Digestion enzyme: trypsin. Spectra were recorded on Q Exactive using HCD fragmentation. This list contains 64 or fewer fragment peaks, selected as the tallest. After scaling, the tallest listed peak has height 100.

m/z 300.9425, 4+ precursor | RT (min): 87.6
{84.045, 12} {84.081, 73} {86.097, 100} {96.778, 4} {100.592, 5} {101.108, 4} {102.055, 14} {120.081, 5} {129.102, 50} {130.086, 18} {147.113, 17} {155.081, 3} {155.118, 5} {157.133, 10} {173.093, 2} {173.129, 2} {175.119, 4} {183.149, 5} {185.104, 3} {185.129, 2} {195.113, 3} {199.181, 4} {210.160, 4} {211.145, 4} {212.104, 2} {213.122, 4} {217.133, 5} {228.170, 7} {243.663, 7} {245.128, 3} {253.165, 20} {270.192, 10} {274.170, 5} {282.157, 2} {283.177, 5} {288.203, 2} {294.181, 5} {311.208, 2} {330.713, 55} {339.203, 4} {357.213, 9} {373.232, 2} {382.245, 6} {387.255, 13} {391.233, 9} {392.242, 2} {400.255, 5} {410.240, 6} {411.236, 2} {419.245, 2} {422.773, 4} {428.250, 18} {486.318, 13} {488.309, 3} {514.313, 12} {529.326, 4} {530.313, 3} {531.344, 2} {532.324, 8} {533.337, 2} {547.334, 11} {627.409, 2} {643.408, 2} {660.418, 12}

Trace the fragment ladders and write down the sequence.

Precursor m/z = 300.9425, charge = 4+, neutral mass = 1199.741 Da.

y ions in order from the C-terminus, measured from water plus a proton (19.018):
y1 147.113: +128.095 = K
y2 294.181: +147.068 = F
y3 391.233: +97.052 = P
y4 547.334: +156.101 = R
y5 660.418: +113.084 = L/I
Spacing between the final y ion and MH+: 540.33 = a gap, not read here

b series, reading in from the N-terminus, initial value a proton (1.007):
b2 228.170: +227.163 = possibly K + V
b3 357.213: +129.043 = E
b4 428.250: +71.037 = A

Joining the ladders at b 428.250 and y 660.418: 113.09 = L/I

These steps get as far as [227.163 Da]EALLRPFK, leaving the gaps open. Mass does not tell L from I, so L stands for either.

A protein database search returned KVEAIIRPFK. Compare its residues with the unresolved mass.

The gap of 227.163 is KV, calculated 227.163.
The peptide's calculated mass is 1199.739 Da.

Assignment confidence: very high, 99%
Ion assignments:
* 86.097 = immonium L/I
* 84.081 = immonium K-NH3
* 330.713 = y5(2+)
* 129.102 = y1-H2O
* 428.250 = b4
* 130.086 = y1-NH3
* 147.113 = y1
* 102.055 = immonium E
* 387.255 = y6(2+)
* 660.418 = y5
* 514.313 = internal IRPF
* 84.045 = immonium E-H2O
* 547.334 = y4
* 270.192 = internal IR
* 157.133 = internal AI-CO
* 357.213 = b3
* 391.233 = y3
* 228.170 = b2
* 410.240 = b4-H2O
* 274.170 = y4(2+)
* 400.255 = a4
* 120.081 = immonium F
* 217.133 = internal PF-CO
* 294.181 = y2
* 101.108 = a1
* 339.203 = b3-H2O
* 210.160 = b2-H2O
* 211.145 = b2-NH3
* 529.326 = y4-H2O
* 422.773 = y7(2+)
* 530.313 = y4-NH3
* 245.128 = internal PF
* 411.236 = b4-H2O iso1
* 392.242 = y3 iso1
* 185.129 = internal AI